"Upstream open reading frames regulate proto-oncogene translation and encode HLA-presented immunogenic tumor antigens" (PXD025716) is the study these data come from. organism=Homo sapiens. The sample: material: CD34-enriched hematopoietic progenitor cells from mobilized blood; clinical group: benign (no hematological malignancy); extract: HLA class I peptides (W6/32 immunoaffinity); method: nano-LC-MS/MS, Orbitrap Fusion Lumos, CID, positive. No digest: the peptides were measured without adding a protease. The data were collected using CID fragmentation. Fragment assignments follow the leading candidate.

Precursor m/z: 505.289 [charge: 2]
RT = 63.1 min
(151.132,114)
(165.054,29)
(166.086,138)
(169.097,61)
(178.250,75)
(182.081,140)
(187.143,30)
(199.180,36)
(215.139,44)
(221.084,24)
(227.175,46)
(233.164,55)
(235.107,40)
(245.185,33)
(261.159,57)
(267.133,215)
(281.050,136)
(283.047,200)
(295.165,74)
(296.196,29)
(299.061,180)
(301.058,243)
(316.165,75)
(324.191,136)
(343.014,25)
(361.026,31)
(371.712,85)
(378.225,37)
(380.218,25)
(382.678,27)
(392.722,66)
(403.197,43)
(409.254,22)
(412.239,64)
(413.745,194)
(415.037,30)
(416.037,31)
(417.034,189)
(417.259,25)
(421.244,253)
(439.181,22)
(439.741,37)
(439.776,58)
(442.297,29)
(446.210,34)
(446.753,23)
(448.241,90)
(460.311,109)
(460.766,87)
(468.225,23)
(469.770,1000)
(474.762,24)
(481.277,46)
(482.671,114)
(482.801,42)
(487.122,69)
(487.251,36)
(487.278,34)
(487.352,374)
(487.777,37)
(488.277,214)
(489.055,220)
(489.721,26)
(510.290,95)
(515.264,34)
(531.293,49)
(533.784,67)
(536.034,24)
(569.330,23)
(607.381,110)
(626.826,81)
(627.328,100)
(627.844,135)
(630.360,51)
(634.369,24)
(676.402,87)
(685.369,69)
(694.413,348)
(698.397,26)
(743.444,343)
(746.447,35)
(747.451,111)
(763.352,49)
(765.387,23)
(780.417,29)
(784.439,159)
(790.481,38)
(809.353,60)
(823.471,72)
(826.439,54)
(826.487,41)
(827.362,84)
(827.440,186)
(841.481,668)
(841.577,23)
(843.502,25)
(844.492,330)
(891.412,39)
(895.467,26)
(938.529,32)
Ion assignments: 166.086 y1, 169.097 b2, 187.143 int. LT-CO, 215.139 int. LT, 235.107 int. FS, 267.133 y2, 316.165 b3, 380.218 y3, 403.197 b4, 412.239 y7-H2O++, 413.745 b8-H2O++, 421.244 y7++, 460.766 y8-H2O++, 469.770 y8++, 531.293 b5, 607.381 y5, 630.360 b6, 676.402 y6-H2O, 694.413 y6, 743.444 b7, 823.471 y7-H2O, 826.487 b8-H2O, 841.481 y7, 844.492 b8, 938.529 y8
Peptide call: APFSKVLTF - uncertain, 60% / APFSKVITF - uncertain, 40%
Observed mass: 1008.563 Da